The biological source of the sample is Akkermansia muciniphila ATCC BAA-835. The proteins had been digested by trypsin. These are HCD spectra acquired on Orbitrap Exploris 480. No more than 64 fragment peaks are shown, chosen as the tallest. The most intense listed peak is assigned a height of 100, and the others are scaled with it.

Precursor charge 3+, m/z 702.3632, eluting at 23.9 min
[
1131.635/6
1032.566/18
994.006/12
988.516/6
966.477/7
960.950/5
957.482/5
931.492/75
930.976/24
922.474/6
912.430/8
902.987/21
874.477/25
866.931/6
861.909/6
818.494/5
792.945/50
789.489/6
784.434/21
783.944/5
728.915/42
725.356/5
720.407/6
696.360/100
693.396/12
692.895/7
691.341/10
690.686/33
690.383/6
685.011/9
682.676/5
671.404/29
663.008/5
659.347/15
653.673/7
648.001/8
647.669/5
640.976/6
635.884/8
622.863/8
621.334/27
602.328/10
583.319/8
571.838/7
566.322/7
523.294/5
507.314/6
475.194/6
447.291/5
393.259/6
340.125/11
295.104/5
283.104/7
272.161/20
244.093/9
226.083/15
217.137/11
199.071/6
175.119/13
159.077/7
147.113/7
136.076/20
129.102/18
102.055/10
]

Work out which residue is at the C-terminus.
Arginine (R)

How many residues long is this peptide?
It has 18 residues.

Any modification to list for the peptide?
No, nothing to report.

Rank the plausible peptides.
ENGGYQDAKEVEKVLNRR
ID confidence: 99%
Could also be: none found

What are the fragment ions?
696.360 precursor-H2O+++; 931.492 y16++; 792.945 y13++; 728.915 y12++; 671.404 y11++; 621.334 y16+++; 874.477 y14++; 902.987 y15++; 784.434 y13-NH3++; 136.076 immonium Y; 226.083 b2-H2O+; 659.347 y17+++; 175.119 y1+; 340.125 b4-H2O+; 602.328 y15+++; 102.055 a1+; 244.093 b2+; 635.884 y10++; 571.838 y9++; 283.104 b3-H2O+; 393.259 y6++; 988.516 y17++; 507.314 y8++; 720.407 y12-NH3++; 783.944 y13-H2O++